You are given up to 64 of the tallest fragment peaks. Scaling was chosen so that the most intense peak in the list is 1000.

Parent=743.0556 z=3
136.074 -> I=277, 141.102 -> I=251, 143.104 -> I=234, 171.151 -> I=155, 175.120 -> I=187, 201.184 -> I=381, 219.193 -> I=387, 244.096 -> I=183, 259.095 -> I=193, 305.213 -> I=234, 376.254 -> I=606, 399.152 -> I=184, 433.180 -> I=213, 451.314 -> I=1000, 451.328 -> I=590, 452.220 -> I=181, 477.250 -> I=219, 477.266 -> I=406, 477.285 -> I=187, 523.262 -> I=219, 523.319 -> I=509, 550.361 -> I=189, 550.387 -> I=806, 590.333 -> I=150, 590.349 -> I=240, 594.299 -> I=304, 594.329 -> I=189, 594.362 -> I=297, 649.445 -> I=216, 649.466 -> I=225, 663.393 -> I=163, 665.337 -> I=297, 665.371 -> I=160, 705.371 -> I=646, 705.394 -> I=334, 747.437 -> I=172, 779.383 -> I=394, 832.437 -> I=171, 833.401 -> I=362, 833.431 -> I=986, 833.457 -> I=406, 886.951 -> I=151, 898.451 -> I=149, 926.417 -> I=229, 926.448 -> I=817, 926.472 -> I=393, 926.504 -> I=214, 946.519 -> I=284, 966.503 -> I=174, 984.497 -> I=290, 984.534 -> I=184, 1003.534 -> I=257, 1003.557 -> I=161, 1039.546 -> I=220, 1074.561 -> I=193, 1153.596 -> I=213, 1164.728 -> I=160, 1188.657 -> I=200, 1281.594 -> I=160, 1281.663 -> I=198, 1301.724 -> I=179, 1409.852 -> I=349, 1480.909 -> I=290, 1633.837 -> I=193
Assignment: [+304.2054]-GDIDQIGANIFNAAAYNR 99%
Modifications: an iTRAQ 8-plex tag on the N-terminus
Elemental formula: C90[13C]7H151N28[15N]O31
Precursor error: +5.1 ppm
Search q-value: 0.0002
Species: Arachis hypogaea
Precursor neutral mass: 2226.145 Da
Residues the ladder does not order: G1-D2, Y16-N17
Peak annotations: 175.120 -> y1 +R; 452.220 -> y3 +YN; 523.262 -> y4 +A; 594.299 -> y5 +A; 665.337 -> y6 +A; 779.383 -> y7 +N; 926.448 -> y8 +F; 1039.546 -> y9 +I; 1153.596 -> y10 +N; 477.266 -> b2 +[+304.2054]-GD; 590.349 -> b3 +I; 705.371 -> b4 +D; 833.431 -> b5 +Q; 946.519 -> b6 +I; 1003.534 -> b7 +G; 1074.561 -> b8 +A; 1301.724 -> b10 +NI; 1633.837 -> b13 +FNA; 136.074 -> immonium Y; 305.213 -> whole tag

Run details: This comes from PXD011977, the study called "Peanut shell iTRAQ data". Organism: Arachis hypogaea. The sample: run type: fraction series; material: shell; extract: high-pH reversed-phase peptide fraction; itraq channels: mixed treatment conditions. Proteolysis: trypsin. MS used: TripleTOF 5600.